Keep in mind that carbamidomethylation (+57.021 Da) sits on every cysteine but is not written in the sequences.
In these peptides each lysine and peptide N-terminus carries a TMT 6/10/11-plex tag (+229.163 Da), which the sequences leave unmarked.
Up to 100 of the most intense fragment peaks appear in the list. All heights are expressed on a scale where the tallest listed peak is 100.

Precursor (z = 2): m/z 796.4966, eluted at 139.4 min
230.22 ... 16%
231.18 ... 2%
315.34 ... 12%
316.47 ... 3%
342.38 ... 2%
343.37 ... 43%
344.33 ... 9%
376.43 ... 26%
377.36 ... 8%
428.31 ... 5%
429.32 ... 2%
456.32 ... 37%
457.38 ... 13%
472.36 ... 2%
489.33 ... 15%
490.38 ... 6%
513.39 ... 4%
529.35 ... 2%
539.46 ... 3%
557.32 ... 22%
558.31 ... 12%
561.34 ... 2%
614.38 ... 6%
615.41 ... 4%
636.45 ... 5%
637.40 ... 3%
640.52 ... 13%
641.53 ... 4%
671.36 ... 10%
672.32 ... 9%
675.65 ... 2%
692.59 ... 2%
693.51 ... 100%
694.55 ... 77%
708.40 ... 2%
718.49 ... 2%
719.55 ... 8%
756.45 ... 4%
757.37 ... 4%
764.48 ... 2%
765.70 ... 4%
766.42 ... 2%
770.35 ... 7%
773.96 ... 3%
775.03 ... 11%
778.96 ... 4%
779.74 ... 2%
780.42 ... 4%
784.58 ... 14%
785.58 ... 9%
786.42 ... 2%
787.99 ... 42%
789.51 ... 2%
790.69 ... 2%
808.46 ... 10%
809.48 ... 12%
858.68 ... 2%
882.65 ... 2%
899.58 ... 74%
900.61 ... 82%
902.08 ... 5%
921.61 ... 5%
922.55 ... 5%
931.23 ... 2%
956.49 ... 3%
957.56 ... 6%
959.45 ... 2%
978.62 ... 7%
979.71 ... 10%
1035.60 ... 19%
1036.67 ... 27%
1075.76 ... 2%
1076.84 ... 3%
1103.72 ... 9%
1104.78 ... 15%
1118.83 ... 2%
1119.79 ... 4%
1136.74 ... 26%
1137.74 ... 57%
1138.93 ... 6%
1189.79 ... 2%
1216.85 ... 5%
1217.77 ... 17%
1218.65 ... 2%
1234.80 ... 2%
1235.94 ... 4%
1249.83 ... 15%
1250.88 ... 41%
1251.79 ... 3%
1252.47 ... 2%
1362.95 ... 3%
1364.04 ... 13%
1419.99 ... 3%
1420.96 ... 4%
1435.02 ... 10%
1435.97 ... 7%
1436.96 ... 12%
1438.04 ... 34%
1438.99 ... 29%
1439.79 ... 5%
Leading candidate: LITGGLDGFLK
P(correct): 99%
Elemental formula: C69[13C]8H128N14[15N]2O19
Mass error: +2.2 ppm
Explained intensity: 46%
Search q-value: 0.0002
Source protein: U3 small nucleolar RNA-associated protein 15 (PAPYR_1865, A0ABQ8UVH2)
Species: Paratrimastix pyriformis
Annotation: 376.43 y1 +K, 489.33 y2 +L, 636.45 y3 +F, 693.51 y4 +G, 808.46 y5 +D, 921.61 y6 +L, 978.62 y7 +G, 1035.60 y8 +G, 1136.74 y9 +T, 1249.83 y10 +I, 343.37 b1 +L, 456.32 b2 +I, 557.32 b3 +T, 614.38 b4 +G, 671.36 b5 +G, 784.58 b6 +L, 899.58 b7 +D, 956.49 b8 +G, 1103.72 b9 +F, 1216.85 b10 +L, 472.36 y2-NH3, 1119.79 y9-NH3, 539.46 b3-H2O, 766.42 b6-H2O, 315.34 a1, 428.31 a2, 1075.76 a9, 787.99 precursor-H2O 2+, 377.36 y1 isotope, 457.38 b2 isotope, 490.38 y2 isotope, 785.58 b6 isotope

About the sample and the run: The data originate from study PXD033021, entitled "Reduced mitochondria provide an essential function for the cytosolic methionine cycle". The material is from Paratrimastix pyriformis. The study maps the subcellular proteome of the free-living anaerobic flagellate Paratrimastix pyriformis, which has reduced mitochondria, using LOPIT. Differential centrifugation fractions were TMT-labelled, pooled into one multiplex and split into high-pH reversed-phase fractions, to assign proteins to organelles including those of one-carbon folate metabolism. Experimental condition: material: cells; tmt channels: differential centrifugation subcellular fractions (LOPIT). Digestion was done with trypsin. Instrument: Orbitrap Fusion, CID. Fragments were measured at unit resolution, so match them within 0.5 m/z.